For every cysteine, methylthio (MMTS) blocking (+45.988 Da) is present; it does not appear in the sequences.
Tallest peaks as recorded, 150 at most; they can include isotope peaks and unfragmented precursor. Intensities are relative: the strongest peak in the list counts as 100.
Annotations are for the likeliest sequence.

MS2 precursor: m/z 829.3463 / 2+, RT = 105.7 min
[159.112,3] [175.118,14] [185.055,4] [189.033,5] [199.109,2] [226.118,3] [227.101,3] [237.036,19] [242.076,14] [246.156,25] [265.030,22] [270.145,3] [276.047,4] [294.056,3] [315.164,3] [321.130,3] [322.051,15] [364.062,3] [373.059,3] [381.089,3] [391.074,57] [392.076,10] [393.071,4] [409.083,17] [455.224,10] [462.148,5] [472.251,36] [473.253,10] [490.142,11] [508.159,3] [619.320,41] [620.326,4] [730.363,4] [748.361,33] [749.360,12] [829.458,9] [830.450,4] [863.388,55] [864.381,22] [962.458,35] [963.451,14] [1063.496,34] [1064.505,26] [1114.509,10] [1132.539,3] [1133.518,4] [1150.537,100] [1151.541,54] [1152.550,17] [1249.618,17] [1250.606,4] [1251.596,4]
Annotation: y1 = 175.118 | internal-PE-CO = 199.109 | internal-PE = 227.101 | a2 = 237.036 | y2 = 246.156 | b2 = 265.030 | a3 = 294.056 | b3 = 322.051 | a4 = 381.089 | b4-H2O = 391.074 | b4-H2O 13C = 392.076 | b4 = 409.083 | y4-NH3 = 455.224 | y4 = 472.251 | y4 13C = 473.253 | b5-H2O = 490.142 | y5 = 619.320 | y5 13C = 620.326 | y6 = 748.361 | y6 13C = 749.360 | y7 = 863.388 | y8 = 962.458 | y9 = 1063.496 | y9 13C = 1064.505 | y10-NH3 = 1133.518 | y10 = 1150.537 | y10 13C = 1151.541 | y10 13C2 = 1152.550 | y11 = 1249.618
Peptide: DCGSVSTVDEFPEAR
Reliability: almost certain, 99%
Molecular formula: C67H104N18O27S2
Theoretical neutral mass: 1656.6760 Da
Explained intensity: 84%
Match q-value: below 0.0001
From protein: OTU domain-containing protein 4 (OTUD4, Q01804)
Protein positions: 902-916
Organism: Homo sapiens
Measured neutral mass: 1656.678 Da
Order not shown by the fragments: D1-C2, P12-E13

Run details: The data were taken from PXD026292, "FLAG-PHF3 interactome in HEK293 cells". The specimen is from Homo sapiens. Digested with trypsin. The mass spectrometer used was Q Exactive, with HCD as the fragmentation method.